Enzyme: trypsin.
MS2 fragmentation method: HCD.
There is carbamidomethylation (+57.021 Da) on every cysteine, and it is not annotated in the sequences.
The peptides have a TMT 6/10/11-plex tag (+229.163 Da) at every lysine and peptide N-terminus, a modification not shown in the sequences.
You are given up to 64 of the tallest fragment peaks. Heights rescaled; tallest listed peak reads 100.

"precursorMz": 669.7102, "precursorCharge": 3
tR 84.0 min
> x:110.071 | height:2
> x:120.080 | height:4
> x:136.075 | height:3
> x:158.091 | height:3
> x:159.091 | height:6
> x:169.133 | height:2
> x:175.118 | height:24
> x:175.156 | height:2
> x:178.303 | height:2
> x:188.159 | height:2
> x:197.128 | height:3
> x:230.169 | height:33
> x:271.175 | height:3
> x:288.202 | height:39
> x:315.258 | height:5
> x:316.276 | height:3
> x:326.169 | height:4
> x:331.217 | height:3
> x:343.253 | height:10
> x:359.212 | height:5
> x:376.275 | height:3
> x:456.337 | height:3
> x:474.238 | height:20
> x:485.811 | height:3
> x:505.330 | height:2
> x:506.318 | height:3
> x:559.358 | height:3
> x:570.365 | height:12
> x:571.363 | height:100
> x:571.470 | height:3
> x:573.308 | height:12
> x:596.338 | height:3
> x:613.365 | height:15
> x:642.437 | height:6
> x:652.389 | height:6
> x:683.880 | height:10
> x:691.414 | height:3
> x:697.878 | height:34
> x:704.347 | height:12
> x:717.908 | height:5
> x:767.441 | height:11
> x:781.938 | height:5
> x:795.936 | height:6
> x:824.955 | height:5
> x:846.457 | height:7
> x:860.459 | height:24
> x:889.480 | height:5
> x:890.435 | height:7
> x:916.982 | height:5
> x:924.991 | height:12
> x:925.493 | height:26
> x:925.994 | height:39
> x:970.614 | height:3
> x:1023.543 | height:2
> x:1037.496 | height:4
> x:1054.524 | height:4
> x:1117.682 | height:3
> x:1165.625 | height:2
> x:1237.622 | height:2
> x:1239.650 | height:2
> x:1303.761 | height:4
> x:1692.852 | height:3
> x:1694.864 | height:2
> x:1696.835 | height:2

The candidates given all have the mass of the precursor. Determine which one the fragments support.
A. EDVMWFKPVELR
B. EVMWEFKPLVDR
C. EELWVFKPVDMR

Candidate A, EDVMWFKPVELR. Compare the matched b and y ions: 20 for A, 3 for B and 3 for C.

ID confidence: near certain
What each peak is: y2 (288.20); b7^2+ (697.88); whole tag (230.17); b10^2+ (860.46); y1 (175.12); b2 (474.24); y5 (613.37); b3 (573.31); b4 (704.35); y10^2+ (767.44); b5 (890.44); W immonium (159.09); y8^2+ (652.39); b9^2+ (795.94); b1 (359.21); y11^2+ (824.96); y9^2+ (717.91); b6 (1037.50); y8 (1303.76); F immonium (120.08); internal PVE (326.17); internal PV (197.13); y2-NH3 (271.18); y5-NH3 (596.34); y6^2+ (485.81); a1 (331.22); internal WFK (691.41); y7 (1117.68); y1-NH3 (158.09); y6 (970.61); internal FK (505.33); internal PV-CO (169.13)